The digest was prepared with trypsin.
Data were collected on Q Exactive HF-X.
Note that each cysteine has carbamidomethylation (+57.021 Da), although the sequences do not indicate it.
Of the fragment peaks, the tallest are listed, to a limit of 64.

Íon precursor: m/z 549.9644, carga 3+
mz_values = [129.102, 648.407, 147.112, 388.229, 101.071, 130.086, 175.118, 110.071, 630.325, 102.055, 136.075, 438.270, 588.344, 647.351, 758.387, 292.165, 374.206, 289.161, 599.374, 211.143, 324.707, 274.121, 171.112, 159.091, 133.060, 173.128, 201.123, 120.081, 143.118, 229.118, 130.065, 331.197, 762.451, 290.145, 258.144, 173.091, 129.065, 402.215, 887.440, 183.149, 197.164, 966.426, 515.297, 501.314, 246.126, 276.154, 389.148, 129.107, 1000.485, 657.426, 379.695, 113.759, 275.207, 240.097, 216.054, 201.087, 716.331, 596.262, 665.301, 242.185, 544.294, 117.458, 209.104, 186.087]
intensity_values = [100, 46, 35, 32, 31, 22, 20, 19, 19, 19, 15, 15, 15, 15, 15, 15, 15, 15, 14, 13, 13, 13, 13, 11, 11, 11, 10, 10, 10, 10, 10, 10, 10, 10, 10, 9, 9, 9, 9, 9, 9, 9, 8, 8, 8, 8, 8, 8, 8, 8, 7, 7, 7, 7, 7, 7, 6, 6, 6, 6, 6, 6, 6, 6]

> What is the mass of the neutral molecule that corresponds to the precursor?
Neutral mass: 1646.871 Da; formula: (m/z − 1.00728) × 3.

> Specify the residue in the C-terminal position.
Lysine (K).

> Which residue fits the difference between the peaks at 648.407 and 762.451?
A gap of 114.044 fits asparagine (N), residue mass 114.043.

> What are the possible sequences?
KICLDQQNPLYKK
Probability correct: 0.90

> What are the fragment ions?
147.11  y1
275.21  y2
438.27  y3
648.41  y5
324.71  y5^2+
762.45  y6
242.19  b2
402.22  b3
515.30  b4
630.33  b5
758.39  b6
379.70  b6^2+
1000.49  b8
129.10  y1-H2O
130.09  y1-NH3
544.29  parent-NH3^3+
374.21  int(PLY)
389.15  int(CLD)
101.07  imm Q
136.08  imm Y

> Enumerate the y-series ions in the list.
y1, y2, y3, y5 and y6.

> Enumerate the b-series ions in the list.
b2, b3, b4, b5, b6 and b8.